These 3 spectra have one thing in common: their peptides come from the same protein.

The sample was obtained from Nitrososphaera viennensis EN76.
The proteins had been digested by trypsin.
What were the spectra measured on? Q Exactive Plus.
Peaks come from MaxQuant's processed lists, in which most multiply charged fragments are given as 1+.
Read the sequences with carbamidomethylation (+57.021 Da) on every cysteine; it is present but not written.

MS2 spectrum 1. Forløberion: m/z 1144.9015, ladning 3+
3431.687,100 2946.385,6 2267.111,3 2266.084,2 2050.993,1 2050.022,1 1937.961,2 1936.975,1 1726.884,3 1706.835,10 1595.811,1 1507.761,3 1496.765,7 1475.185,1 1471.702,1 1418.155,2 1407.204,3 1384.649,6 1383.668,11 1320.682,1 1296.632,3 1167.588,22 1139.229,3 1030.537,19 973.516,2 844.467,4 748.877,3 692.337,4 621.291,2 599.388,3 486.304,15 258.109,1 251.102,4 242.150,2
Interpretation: SYIQEATGVSRDSIQAMVISEHGENMLPLTR
Conf.: 0.99
Peak assignments:
m/z 242.150: int(IQ)
m/z 251.102: b2
m/z 258.109: int(QE)
m/z 486.304: y4
m/z 599.388: y5
m/z 621.291: b5
m/z 692.337: b6
m/z 748.877: y13^2+
m/z 844.467: y7
m/z 973.516: y8
m/z 1030.537: y9
m/z 1139.229: precursor-NH3^3+
m/z 1167.588: y10
m/z 1296.632: y11
m/z 1320.682: y24^2+
m/z 1383.668: y12
m/z 1496.765: y13
m/z 1507.761: b14
m/z 1595.811: y14
m/z 1706.835: b16
m/z 1726.884: y15
m/z 1936.975: b18
m/z 2050.022: b19
m/z 2266.084: b21

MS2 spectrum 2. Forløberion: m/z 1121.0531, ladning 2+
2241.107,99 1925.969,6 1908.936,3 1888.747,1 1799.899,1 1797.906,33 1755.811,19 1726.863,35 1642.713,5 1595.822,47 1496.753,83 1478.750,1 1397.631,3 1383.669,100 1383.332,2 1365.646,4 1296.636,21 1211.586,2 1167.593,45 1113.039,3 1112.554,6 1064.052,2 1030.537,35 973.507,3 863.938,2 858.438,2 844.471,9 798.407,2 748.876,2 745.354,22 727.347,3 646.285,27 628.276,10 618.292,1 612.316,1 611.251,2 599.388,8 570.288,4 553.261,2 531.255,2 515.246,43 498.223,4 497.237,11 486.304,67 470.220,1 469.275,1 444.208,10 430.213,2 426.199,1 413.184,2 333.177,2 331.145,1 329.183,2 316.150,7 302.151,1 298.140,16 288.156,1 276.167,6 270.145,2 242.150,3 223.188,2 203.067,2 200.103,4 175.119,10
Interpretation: DSIQAMVISEHGENMLPLTR
Conf.: 0.99
Peak assignments:
m/z 175.119: y1
m/z 200.103: int(QA)
m/z 203.067: b2
m/z 242.150: int(IQ)
m/z 276.167: y2
m/z 288.156: a3
m/z 298.140: b3-H2O
m/z 302.151: int(AMV)
m/z 316.150: b3
m/z 329.183: int(SIQ)
m/z 331.145: int(QAM)
m/z 426.199: b4-H2O
m/z 430.213: int(QAMV)
m/z 444.208: b4
m/z 469.275: y4-NH3
m/z 486.304: y4
m/z 497.237: b5-H2O
m/z 498.223: b5-NH3
m/z 515.246: b5
m/z 599.388: y5
m/z 618.292: a6
m/z 628.276: b6-H2O
m/z 646.285: b6
m/z 727.347: b7-H2O
m/z 745.354: b7
m/z 748.876: y13^2+
m/z 798.407: y14^2+
m/z 844.471: y7
m/z 858.438: b8
m/z 863.938: y15^2+
m/z 973.507: y8
m/z 1030.537: y9
m/z 1167.593: y10
m/z 1296.636: y11
m/z 1365.646: y12-H2O
m/z 1383.669: y12
m/z 1397.631: b13
m/z 1478.750: y13-H2O
m/z 1496.753: y13
m/z 1595.822: y14
m/z 1642.713: b15
m/z 1726.863: y15
m/z 1755.811: b16
m/z 1797.906: y16
m/z 1908.936: y17-NH3
m/z 1925.969: y17
m/z 2241.107: precursor

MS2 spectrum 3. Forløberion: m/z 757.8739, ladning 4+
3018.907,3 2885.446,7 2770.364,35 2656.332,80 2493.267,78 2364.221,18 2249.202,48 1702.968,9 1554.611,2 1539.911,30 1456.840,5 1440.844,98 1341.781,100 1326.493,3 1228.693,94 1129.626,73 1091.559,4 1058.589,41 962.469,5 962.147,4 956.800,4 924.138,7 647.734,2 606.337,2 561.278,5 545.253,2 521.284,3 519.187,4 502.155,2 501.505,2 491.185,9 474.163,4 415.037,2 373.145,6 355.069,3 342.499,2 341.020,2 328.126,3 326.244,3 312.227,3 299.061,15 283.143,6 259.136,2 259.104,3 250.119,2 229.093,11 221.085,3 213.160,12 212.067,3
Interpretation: GSNNYEDMRGSDYVVLVAGVGRKPGMTR
Conf.: 0.99
Peak assignments:
m/z 213.160: int(VL)
m/z 229.093: int(NN)
m/z 259.104: b3
m/z 259.136: y2-NH3
m/z 312.227: int(VVL)
m/z 373.145: b4
m/z 519.187: b5-NH3
m/z 521.284: y10-NH3^2+
m/z 561.278: y5
m/z 606.337: y12-NH3^2+
m/z 924.138: y25^3+
m/z 962.147: y26^3+
m/z 1058.589: y10
m/z 1129.626: y11
m/z 1228.693: y12
m/z 1326.493: b12
m/z 1341.781: y13
m/z 1440.844: y14
m/z 1539.911: y15
m/z 1702.968: y16
m/z 2249.202: y21
m/z 2364.221: y22
m/z 2493.267: y23
m/z 2656.332: y24
m/z 2770.364: y25

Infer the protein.
Malate dehydrogenase (mdh, A0A060HG74).

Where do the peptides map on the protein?
GSNNYEDMRGSDYVVLVAGVGRKPGMTR (59-86), SYIQEATGVSRDSIQAMVISEHGENMLPLTR (152-182), DSIQAMVISEHGENMLPLTR (163-182).

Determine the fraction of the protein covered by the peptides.
59 out of 304 residues (19%).